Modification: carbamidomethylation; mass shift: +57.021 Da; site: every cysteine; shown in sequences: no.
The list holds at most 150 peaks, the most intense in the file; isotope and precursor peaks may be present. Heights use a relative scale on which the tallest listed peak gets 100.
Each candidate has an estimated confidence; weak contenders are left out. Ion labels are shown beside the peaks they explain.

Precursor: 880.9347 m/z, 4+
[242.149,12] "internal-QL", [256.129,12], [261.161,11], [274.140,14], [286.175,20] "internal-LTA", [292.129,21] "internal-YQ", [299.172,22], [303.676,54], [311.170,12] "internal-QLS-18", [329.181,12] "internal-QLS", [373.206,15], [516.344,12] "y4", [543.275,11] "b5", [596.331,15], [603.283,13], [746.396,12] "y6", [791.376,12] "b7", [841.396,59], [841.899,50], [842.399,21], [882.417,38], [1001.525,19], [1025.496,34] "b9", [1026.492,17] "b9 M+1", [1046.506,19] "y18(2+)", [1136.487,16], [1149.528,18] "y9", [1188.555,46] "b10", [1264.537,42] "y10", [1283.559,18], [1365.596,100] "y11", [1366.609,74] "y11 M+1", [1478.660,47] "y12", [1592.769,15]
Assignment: IGKEDFTSFYQLSQLTALITDCQDDDKLQK (confidence 90%)
Modified residues: only the fixed ones
Bond coverage: 11 of 29
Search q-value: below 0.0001
Protein's organism: Streptococcus mutans
Stretches of unproven order: I1-D5, F6-T7, S8-F9, Q11-L12, S13-L18, C22-D24, K27-K30

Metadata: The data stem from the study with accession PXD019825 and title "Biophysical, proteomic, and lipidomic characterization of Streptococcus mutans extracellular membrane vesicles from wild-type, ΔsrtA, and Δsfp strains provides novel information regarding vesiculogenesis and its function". The material is from Streptococcus mutans serotype C. Sample details: material: cytoplasmic membrane; medium: Terleckyj defined medium; genotype: wild type. enzyme=trypsin. Spectra from Q Exactive HF.